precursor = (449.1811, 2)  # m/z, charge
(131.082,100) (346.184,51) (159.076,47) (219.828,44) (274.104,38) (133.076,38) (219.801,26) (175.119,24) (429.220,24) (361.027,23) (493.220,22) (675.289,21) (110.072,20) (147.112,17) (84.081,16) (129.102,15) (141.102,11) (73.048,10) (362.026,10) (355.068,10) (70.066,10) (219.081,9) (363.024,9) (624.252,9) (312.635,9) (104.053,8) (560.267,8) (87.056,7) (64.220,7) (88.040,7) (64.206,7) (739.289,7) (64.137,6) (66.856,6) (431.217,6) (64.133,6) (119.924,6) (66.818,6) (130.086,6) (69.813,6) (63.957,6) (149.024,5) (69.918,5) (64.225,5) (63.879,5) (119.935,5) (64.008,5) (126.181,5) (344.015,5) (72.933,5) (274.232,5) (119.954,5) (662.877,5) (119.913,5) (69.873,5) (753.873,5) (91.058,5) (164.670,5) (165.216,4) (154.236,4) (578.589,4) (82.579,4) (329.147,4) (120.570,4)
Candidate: SADMM[Oxidation]GGGR
Confidence in the match: 0.99
PTMs: oxidation on M5; Elemental formula: C32H56N12O14S2; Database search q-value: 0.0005; Taxon: Drosophila melanogaster; Neutral mass: 896.348 Da
Fragment ions: 88.040 [imm(D)]; 104.053 [imm(M)]; 131.082 [a2]; 159.076 [b2]; 175.119 [y1]; 274.104 [b3]; 312.635 [y6++]; 346.184 [y4]; 429.220 [y5-CH4SO]; 493.220 [y5]; 675.289 [y7-CH4SO]; 739.289 [y7]

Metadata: Organism of origin: Drosophila melanogaster. Enzyme: trypsin. Spectra were recorded on Q Exactive HF using HCD fragmentation.